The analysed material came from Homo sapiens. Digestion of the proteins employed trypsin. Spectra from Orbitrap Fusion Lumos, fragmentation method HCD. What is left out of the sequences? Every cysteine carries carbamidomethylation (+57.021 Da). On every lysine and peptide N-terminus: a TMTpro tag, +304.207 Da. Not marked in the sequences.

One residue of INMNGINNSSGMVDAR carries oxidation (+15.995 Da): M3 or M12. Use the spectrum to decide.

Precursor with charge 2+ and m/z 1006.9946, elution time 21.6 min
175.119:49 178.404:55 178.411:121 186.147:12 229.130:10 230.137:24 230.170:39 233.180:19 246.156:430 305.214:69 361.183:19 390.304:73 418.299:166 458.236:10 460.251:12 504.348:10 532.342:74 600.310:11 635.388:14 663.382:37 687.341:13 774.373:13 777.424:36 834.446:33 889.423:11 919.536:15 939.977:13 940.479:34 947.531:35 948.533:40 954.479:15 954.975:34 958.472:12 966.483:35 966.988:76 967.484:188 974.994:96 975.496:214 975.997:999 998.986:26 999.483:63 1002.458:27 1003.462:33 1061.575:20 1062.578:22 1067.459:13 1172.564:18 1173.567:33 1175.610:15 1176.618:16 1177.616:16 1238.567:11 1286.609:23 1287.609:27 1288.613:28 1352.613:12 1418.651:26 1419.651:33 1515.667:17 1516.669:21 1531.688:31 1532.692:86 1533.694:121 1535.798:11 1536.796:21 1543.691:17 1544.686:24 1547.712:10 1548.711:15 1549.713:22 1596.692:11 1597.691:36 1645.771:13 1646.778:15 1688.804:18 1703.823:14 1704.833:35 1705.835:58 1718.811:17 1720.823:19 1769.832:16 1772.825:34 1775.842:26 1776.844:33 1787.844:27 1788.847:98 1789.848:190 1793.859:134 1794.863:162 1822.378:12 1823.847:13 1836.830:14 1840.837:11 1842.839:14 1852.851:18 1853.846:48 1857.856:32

The modification is placed on M12, which gives INMNGINNSSGM(+15.99)VDAR. Placement on M12 fits b3 at 663.382, b4 at 777.424 and b6 at 947.531; placement on M3 does not.

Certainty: firm, 99%
Matched peaks: 246.16 y2; 975.50 parent-64^2+ iso1; 418.30 b1; 974.99 parent-64^2+; 532.34 b2; 390.30 a1; 305.21 whole tag; 175.12 y1; 948.53 b6 iso1; 663.38 b3; 777.42 b4; 947.53 b6; 1003.46 y10-64 iso1; 834.45 b5; 1531.69 y15-64; 1288.61 y13-64 iso2; 1002.46 y10-64; 1287.61 y13-64 iso1; 1286.61 y13-64; 1062.58 b7 iso1; 1061.58 b7; 361.18 y3; 1172.56 y12-64; 1177.62 b8 iso2; 1176.62 b8 iso1; 919.54 a6; 1175.61 b8; 1703.82 b14-64; 635.39 a3; 774.37 y8-64; 687.34 y7-64; 460.25 y4; 600.31 y6-64; 504.35 a2; 229.13 y2-17